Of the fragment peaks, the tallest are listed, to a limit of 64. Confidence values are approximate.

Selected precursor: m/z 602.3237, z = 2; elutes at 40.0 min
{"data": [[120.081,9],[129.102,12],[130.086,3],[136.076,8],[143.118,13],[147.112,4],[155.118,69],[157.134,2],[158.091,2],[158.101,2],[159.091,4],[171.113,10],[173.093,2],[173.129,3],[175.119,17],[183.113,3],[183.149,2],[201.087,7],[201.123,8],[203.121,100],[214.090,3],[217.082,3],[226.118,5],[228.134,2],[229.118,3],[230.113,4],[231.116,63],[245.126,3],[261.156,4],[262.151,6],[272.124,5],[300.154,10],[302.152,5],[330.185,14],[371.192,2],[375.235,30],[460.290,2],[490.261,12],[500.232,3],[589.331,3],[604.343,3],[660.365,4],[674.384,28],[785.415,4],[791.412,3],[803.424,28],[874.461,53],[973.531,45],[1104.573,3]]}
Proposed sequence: VMVAEALDISR, very strong
Chemical formula: C51H90N14O17S
Monoisotopic mass: 1202.6329 Da
Precursor error: -0.1 ppm
Intensity explained: 76%
Cleavages seen: 9 of 10
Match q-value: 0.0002
From protein: Succinate--CoA ligase [GDP-forming] subunit beta, mitochondrial (Suclg2, Q9Z2I8)
Position in protein: 141-151
Species: Mus musculus
Precursor neutral mass: 1202.633 Da
Residues whose order the peaks leave open: A6-L7
Marked peaks: 203.12: a2+ | 231.12: b2+ | 874.46: y8+ | 973.53: y9+ | 375.24: y3+ | 674.38: y6+ | 803.42: y7+ | 175.12: y1+ | 330.19: b3+ | 143.12: internal VA-CO | 490.26: y4+ | 300.15: internal VAE | 171.11: internal VA | 201.12: internal IS | 201.09: internal AE | 262.15: y2+ | 272.12: internal AEA | 302.15: internal MVA | 785.42: y7-H2O+ | 229.12: internal LD | 1104.57: y10+ | 245.13: y2-NH3+ | 173.13: internal IS-CO | 183.11: internal IS-H2O | 173.09: internal AE-CO | 371.19: internal VAEA | 158.09: y1-NH3+
Probable co-eluting peptide: KTQEQLASEMAELTAR, 3+, precursor 602.64. Ions: 460.29: y4+ | 589.33: y5+ | 660.37: y6+ | 791.41: y7+

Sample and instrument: Sample organism: Mus musculus. Sample details: material: kidney mitochondrial membranes; genotype: wild type; health: healthy; time: age 4-5 weeks. Digestion was done with trypsin. Peptides were fragmented with HCD and the spectra were recorded on Q Exactive HF.